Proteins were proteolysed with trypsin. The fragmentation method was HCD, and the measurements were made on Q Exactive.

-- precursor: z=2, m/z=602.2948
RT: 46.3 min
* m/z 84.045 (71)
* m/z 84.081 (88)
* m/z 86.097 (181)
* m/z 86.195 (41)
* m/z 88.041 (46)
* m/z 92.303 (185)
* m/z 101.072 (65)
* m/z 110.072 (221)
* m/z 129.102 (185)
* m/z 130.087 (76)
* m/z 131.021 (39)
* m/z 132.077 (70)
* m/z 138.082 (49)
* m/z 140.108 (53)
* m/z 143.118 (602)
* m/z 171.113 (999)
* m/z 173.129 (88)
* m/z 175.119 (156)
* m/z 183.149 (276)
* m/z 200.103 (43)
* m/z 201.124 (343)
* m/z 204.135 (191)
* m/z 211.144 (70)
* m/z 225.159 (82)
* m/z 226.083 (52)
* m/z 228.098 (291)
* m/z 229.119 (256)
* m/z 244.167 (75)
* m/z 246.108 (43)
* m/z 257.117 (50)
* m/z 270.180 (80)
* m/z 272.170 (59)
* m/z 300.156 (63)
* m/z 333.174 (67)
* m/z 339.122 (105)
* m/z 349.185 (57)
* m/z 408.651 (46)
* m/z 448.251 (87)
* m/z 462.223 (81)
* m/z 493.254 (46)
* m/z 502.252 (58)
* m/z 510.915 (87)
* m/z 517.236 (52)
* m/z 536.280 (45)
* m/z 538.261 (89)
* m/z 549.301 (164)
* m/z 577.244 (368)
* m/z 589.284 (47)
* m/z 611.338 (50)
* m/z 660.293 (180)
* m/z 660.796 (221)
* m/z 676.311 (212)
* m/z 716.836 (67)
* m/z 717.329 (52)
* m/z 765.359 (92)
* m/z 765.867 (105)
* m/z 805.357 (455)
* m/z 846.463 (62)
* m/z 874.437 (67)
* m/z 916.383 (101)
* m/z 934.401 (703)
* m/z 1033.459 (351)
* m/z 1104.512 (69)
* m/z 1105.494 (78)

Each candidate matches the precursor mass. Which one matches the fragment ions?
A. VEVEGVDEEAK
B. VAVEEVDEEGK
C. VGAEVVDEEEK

Option: B; peptide: VAVEEVDEEGK. Match counts for b and y ions: 2 for A, 12 for B and 1 for C.

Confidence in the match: 0.99
Marked peaks:
- y2, 204.135
- y3, 333.174
- y4, 462.223
- y5, 577.244
- y6, 676.311
- y7, 805.357
- y8, 934.401
- y9, 1033.459
- y9^2, 517.236
- y10, 1104.512
- b2, 171.113
- b3, 270.180
- y1-H2O, 129.102
- y1-NH3, 130.087
- y8-H2O, 916.383
- a2, 143.118
- internal VE-CO, 201.124
- internal VE, 229.119
- internal AVE, 300.156
- imm. E-H2O, 84.045
- imm. K-NH3, 84.081
- imm. D, 88.041